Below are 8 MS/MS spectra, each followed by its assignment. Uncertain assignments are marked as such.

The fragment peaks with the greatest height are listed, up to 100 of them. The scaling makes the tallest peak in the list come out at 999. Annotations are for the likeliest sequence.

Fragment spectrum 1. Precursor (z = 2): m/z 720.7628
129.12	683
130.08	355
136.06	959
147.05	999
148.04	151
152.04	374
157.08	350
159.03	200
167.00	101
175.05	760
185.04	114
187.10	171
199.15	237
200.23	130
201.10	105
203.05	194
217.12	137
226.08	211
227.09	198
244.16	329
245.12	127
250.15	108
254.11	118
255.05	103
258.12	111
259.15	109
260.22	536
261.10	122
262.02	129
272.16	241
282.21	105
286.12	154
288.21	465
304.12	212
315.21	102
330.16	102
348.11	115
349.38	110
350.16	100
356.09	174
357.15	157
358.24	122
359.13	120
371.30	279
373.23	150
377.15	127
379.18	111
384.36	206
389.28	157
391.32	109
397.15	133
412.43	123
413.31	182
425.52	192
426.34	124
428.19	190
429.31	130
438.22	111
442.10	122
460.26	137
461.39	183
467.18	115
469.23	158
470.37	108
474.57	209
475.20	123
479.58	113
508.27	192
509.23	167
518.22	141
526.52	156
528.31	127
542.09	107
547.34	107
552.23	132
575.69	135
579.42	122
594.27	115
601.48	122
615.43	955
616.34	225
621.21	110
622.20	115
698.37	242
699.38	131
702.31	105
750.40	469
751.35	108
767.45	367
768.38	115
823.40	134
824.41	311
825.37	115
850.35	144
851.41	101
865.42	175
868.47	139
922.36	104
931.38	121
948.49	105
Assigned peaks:
260.22  y2
389.28  y3
518.22  y4
615.43  y5
175.05  b2
262.02  b3
377.15  b4
129.12  y1-H2O
698.37  y6-H3PO4
865.42  y7-H3PO4
157.08  b2-H2O
244.16  b3-H2O
460.26  b5-H2O
147.05  y1 or a2
616.34  y5 13C
699.38  y6-H3PO4 13C
Sequence: SSSDTS(+79.97)T(+79.97)PEELK (60%); alternatively SSSDT(+79.97)ST(+79.97)PEELK (25%)
The peaks do not settle the modification site.

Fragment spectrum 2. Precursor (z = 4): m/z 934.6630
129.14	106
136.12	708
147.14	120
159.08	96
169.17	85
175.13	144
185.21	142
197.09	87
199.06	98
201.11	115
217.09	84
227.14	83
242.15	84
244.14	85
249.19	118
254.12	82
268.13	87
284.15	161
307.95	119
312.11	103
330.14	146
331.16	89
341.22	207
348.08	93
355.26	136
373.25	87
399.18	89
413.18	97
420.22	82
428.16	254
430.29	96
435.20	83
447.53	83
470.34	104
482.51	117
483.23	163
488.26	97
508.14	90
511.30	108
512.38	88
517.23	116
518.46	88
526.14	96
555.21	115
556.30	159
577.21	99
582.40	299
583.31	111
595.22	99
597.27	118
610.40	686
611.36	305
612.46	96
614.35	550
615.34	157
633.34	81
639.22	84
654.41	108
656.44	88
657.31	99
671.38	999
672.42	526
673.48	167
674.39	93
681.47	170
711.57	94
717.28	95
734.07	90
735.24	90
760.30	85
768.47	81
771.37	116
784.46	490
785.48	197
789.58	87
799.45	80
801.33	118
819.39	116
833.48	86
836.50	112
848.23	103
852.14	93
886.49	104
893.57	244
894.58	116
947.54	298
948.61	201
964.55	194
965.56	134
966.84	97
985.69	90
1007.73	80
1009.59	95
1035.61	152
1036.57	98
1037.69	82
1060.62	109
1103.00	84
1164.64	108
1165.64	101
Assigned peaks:
175.13  y1
373.25  y3
430.29  y4
517.23  y5
614.35  y6
671.38  y7
784.46  y8
947.54  y9
1060.62  y10
254.12  b2
511.30  b5
610.40  b6
893.57  b9
964.55  b10
1035.61  b11
1164.64  b12
633.34  b13(2+)
355.26  y3-H2O
129.14  a1
136.12  immonium Y
611.36  b6 13C
615.34  y6 13C
672.42  y7 13C
785.48  y8 13C
894.58  b9 13C
948.61  y9 13C
965.56  b10 13C
1036.57  b11 13C
1165.64  b12 13C
Sequence: RPGTVVPGEAAETDS(+79.97)ELS(+79.97)ASSSEEELYLGPSGPTR (15%); alternatively RPGTVVPGEAAETDS(+79.97)ELSAS(+79.97)SSEEELYLGPSGPTR (10%); alternatively RPGTVVPGEAAETDSELS(+79.97)AS(+79.97)SSEEELYLGPSGPTR (5%); alternatively RPGTVVPGEAAETDS(+79.97)ELSASS(+79.97)SEEELYLGPSGPTR (5%)
The peaks do not settle the modification site.

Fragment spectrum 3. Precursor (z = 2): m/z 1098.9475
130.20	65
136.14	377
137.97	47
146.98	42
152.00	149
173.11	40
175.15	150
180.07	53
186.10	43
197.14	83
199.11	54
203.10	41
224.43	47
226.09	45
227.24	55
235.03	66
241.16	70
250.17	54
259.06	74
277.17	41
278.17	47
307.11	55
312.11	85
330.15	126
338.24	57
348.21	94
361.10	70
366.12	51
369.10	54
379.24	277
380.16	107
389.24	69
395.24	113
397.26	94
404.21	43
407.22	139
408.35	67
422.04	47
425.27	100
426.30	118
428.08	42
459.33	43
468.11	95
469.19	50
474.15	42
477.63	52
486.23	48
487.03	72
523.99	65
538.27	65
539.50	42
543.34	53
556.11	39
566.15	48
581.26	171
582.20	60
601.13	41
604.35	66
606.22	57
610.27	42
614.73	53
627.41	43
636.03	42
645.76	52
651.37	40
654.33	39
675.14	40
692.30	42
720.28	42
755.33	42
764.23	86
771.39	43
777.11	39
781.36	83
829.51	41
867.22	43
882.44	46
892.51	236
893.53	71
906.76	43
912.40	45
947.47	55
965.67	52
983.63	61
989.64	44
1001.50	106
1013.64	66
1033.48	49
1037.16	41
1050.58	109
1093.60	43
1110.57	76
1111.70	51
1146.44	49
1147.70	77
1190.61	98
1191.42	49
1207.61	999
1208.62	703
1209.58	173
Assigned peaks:
175.15  y1
338.24  y2
395.24  y3
581.26  y5
781.36  y7
912.40  y8
1110.57  y10
1207.61  y11
425.27  b4
651.37  b6
692.30  y6-H2O
1190.61  y11-NH3
407.22  b4-H2O
720.28  b7-H3PO4
892.51  b9-H3PO4
173.11  a2
397.26  a4
136.14  immonium Y
582.20  y5 13C
893.53  b9-H3PO4 13C
1111.70  y10 13C
1191.42  y11-NH3 13C
1208.62  y11 13C
Sequence: SISHPES(+79.97)GDPPTMAEGEGYR (80%); alternatively S(+79.97)ISHPESGDPPTMAEGEGYR (10%); alternatively SIS(+79.97)HPESGDPPTMAEGEGYR (5%)
The peaks do not settle the modification site.

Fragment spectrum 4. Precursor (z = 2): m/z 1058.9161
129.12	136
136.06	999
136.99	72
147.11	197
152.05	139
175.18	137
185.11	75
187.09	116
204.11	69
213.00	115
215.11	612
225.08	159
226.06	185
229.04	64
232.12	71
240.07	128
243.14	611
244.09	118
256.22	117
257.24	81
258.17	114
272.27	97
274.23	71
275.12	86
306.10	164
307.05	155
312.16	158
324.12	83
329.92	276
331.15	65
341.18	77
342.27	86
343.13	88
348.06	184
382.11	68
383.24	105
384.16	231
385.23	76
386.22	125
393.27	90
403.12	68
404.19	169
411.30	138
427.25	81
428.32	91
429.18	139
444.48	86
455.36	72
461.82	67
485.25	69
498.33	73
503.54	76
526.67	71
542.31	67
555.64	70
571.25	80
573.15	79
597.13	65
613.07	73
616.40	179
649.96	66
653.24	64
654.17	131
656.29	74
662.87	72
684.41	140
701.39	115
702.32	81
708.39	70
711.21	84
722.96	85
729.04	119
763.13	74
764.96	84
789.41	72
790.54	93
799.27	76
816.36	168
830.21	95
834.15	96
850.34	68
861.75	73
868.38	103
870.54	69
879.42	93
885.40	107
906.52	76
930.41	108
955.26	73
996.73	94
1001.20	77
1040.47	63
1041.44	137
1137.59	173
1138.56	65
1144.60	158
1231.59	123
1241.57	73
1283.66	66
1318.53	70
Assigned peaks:
147.11  y1
275.12  y2
404.19  y3
799.27  y6
243.14  b2
342.27  b3
429.18  b4
1318.53  b13
129.12  y1-H2O
258.17  y2-NH3
386.22  y3-H2O
485.25  y4-H2O
701.39  y6-H3PO4
225.08  b2-H2O
324.12  b3-H2O
411.30  b4-H2O
498.33  b5-H2O
215.11  a2
816.36  y7-H3PO4 or b9-H2O
Sequence: ELVSSSSSGS(+79.97)DSDS(+79.97)EVEKK (25%); alternatively ELVSSSSSGSDS(+79.97)DS(+79.97)EVEKK (15%); alternatively ELVSS(+79.97)SSSGSDSDS(+79.97)EVEKK (15%); alternatively ELVSSSS(+79.97)SGSDSDS(+79.97)EVEKK (5%)
The peaks do not settle the modification site.

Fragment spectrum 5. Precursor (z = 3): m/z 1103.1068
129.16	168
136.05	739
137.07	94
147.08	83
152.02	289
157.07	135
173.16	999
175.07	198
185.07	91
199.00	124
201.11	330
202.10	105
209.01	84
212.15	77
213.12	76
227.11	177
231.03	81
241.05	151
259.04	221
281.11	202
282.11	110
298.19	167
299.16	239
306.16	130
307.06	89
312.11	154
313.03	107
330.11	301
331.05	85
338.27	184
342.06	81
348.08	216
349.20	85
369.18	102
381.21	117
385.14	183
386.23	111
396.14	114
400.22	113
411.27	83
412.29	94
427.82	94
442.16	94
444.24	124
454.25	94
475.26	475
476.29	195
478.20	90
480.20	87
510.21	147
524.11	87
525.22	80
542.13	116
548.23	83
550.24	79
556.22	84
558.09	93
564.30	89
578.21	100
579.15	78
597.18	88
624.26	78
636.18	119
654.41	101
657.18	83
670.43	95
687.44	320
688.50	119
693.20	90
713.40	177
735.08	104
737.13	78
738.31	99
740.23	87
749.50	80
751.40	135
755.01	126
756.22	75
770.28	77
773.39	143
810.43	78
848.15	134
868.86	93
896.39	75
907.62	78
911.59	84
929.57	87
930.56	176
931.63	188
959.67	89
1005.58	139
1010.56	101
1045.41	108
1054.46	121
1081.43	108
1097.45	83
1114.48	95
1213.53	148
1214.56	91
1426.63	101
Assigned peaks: no ion series assigned
Sequence: no confident match

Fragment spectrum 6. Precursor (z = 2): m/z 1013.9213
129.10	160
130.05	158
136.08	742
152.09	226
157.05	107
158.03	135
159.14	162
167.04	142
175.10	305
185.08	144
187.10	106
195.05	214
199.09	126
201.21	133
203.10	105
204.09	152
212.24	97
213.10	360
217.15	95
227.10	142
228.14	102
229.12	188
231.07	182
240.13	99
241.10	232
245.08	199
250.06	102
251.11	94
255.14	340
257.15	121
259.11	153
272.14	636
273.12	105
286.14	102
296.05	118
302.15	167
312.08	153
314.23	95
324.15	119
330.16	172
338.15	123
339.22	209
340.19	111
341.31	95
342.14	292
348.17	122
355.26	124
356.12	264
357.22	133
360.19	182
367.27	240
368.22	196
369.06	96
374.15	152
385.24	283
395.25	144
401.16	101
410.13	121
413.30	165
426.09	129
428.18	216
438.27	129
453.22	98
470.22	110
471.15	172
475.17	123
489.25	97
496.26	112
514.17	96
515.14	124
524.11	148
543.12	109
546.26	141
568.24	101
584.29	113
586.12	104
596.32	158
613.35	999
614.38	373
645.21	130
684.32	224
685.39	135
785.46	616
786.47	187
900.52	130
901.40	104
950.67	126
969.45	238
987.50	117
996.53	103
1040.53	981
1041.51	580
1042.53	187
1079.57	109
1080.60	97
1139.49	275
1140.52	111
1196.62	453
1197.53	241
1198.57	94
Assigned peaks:
175.10  y1
272.14  y2
385.24  y3
613.35  y5
684.32  y6
785.46  y7
900.52  y8
231.07  b2
360.19  b3
489.25  b4
157.05  y1-H2O
158.03  y1-NH3
255.14  y2-NH3
367.27  y3-H2O
596.32  y5-NH3
969.45  y9-H3PO4
1040.53  y10-H3PO4
1139.49  y11-H3PO4
1196.62  y12-H3PO4
213.10  b2-H2O
342.14  b3-H2O
471.15  b4-H2O
586.12  b5-H2O
203.10  a2
614.38  y5 13C
786.47  y7 13C
1041.51  y10-H3PO4 13C
1140.52  y11-H3PO4 13C
1197.53  y12-H3PO4 13C
Sequence: ETEEDEGVAS(+79.97)DTAPMLPR (99%)

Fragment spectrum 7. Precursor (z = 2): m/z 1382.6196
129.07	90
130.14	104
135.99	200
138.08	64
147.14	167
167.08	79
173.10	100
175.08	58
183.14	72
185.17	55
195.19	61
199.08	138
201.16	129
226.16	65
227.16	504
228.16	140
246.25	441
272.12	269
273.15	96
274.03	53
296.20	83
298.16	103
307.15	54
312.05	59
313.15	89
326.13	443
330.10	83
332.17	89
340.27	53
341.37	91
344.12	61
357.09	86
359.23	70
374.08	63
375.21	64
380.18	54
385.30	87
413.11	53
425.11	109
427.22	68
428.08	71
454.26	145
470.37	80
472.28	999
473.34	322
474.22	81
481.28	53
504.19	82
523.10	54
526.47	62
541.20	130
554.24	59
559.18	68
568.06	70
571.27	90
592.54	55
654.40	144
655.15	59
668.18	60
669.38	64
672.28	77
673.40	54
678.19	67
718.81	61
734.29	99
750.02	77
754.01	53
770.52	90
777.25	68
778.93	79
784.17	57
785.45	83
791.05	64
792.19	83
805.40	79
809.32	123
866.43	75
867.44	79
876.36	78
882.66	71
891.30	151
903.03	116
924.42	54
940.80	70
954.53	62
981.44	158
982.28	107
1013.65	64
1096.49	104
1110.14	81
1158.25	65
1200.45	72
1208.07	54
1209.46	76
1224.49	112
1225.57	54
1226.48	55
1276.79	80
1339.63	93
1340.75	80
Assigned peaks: no ion series assigned
Sequence: none found

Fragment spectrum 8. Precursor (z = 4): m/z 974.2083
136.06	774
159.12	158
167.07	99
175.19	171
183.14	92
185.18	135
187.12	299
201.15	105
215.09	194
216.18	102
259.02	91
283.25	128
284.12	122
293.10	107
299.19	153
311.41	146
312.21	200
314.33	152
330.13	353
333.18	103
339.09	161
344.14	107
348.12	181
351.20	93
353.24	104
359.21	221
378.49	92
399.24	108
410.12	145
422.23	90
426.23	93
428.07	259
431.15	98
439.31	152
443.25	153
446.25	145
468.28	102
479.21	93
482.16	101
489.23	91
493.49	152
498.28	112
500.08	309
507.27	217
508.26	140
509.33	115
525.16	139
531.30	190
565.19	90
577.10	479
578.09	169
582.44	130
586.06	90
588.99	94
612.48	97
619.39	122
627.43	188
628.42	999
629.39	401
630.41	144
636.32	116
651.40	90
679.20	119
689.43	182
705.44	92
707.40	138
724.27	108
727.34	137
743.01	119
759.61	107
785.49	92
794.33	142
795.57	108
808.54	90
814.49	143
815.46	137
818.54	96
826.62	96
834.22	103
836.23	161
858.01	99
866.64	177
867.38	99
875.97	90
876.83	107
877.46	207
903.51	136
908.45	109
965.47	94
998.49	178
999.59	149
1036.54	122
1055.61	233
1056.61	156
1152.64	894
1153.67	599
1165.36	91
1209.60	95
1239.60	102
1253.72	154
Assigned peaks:
175.19  y1
359.21  y3
531.30  y5
628.42  y6
814.49  y7
998.49  y9
500.08  y9(2+)
1055.61  y10
1152.64  y11
577.10  y11(2+)
1253.72  y12
215.09  b2
507.27  b4
636.32  b5
707.40  b6
965.47  b8
1036.54  b9
489.23  b4-H2O
187.12  a2
136.06  immonium Y
159.12  immonium W
629.39  y6 13C
1056.61  y10 13C
1153.67  y11 13C
Sequence: TLYEEAEEASDISQQVANLAIS(+79.97)PTTPGPSWPGDALR (45%); alternatively TLYEEAEEAS(+79.97)DISQQVANLAISPTTPGPSWPGDALR (25%); alternatively TLYEEAEEASDIS(+79.97)QQVANLAISPTTPGPSWPGDALR (25%)
The peaks do not settle the modification site.

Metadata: The sample analysed here came from Mus musculus. The mass spectrometer was Orbitrap Fusion Lumos. Expect fragment mass errors of up to 0.5 m/z.